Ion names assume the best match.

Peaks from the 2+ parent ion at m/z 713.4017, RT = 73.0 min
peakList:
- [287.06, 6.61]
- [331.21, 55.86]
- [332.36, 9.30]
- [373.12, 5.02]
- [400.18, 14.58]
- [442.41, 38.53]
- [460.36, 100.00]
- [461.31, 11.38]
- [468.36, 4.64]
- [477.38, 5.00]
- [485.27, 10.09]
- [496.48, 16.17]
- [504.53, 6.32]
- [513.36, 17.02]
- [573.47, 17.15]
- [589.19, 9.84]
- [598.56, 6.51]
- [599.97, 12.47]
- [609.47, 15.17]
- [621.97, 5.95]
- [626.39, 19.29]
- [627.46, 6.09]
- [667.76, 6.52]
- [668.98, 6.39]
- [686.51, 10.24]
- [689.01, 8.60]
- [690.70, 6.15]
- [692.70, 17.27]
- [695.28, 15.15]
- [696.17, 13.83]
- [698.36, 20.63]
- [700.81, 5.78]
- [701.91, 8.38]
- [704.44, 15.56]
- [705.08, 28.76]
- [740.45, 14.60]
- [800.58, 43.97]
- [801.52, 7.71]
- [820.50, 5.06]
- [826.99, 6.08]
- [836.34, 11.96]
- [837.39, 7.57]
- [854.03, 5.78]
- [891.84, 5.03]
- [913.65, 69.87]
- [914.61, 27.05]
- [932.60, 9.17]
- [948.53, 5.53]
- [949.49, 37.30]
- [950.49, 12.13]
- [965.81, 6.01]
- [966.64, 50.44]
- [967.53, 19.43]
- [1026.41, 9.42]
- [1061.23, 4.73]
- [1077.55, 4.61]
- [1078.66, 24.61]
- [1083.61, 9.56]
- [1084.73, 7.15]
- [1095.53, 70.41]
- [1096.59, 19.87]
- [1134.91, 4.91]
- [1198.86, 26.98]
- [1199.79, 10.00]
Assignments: 331.21 -> y3 +PSK, 460.36 -> y4 +E, 573.47 -> y5 +I, 686.51 -> y6 +L, 800.58 -> y7 +N, 913.65 -> y8 +L, 1083.61 -> y10 +GI, 1198.86 -> y11 +D, 599.97 -> y11^2, 400.18 -> b4, 513.36 -> b5 +I, 626.39 -> b6 +L, 740.45 -> b7 +N, 966.64 -> b9 +LI, 609.47 -> b6-NH3, 948.53 -> b9-H2O, 1077.55 -> b10-H2O, 1078.66 -> b10-NH3, 485.27 -> a5, 704.44 -> precursor-H2O^2, 461.31 -> y4 isotope, 627.46 -> b6 isotope, 801.52 -> y7 isotope, 914.61 -> y8 isotope, 967.53 -> b9 isotope, 1084.73 -> y10 isotope, 1199.79 -> y11 isotope
Ranked matches:
* INDGILNLIEPSK	near certain, 99%
Modified residues: none | Calculated monoisotopic mass: 1424.7875 Da | Mass error: +0.9 ppm | Explained intensity: 57% | Backbone bonds with an ion: 9 of 12 | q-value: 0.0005 | Species: Butyrivibrio fibrisolvens | Observed mass: 1424.789 Da

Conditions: Seven gut bacterial species were grown in YCFA medium with wheat straw fiber or fructose as single cultures, pairwise cultures and four-member consortia to test how community partners reshape each species' proteome. Cell pellets and culture supernatants were profiled by GeLC-MS/MS or fractionated shotgun proteomics. Protease: trypsin. Fragmentation = CID. The fragment scans are low resolution (about ±0.5 m/z).